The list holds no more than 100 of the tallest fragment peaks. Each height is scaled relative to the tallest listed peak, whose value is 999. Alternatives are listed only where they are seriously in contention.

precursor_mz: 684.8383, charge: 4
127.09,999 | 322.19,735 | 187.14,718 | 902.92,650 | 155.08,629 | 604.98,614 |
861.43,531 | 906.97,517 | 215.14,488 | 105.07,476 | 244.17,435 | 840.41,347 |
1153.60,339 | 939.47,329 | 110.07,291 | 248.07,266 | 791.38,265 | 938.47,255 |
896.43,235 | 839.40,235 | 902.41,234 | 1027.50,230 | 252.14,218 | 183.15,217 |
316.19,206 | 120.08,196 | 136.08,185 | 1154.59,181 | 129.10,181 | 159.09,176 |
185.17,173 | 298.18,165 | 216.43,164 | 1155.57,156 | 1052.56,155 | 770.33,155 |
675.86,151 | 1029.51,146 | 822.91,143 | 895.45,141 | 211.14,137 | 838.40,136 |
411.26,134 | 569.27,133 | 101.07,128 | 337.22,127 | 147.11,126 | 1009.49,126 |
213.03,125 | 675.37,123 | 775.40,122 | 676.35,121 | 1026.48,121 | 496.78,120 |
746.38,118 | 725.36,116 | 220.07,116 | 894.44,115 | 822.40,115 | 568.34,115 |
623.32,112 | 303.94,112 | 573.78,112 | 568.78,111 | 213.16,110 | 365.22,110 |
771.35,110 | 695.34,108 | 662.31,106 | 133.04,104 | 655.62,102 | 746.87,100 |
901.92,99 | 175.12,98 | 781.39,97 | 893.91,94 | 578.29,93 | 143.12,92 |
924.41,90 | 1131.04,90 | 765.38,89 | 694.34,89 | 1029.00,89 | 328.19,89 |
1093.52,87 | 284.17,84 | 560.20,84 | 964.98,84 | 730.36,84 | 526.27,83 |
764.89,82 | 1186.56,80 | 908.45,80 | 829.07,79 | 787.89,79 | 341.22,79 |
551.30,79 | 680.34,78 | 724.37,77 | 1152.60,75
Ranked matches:
  GPPLWEEDPGAKDVVHIDSEKDFR 0.99
PTMs: none | Chemical formula: C122H182N32O40 | Precursor mass error: +1.8 ppm | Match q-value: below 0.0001 | Order taken from the database: G1-P2, E7-D8, P9-K12, D13-V14, I17-D18, S19-D22
Identified fragments:
110.07,immonium H
120.08,immonium F
127.09,a2
155.08,b2
159.09,immonium W
175.12,y1
252.14,b3
322.19,y2
337.22,a4
365.22,b4
526.27,int PLWE
551.30,b5
560.20,int WEED
573.78,y9 2+
604.98,y16 3+
623.32,y10 2+
676.35,y5-H2O
680.34,b6
730.36,y12 2+
770.33,int PLWEED
781.39,y6
791.38,y20 3+
829.07,y21 3+
861.43,y22 3+
906.97,y16 2+
924.41,b8
1009.49,y8
1029.00,y18 2+
1093.52,y19 2+
1186.56,y20 2+

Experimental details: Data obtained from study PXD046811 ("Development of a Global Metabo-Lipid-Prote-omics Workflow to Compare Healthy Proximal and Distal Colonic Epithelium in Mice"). The sample was obtained from Mus musculus. The digesting enzyme was trypsin. The fragmentation method was HCD, and the measurements were made on Q Exactive HF-X.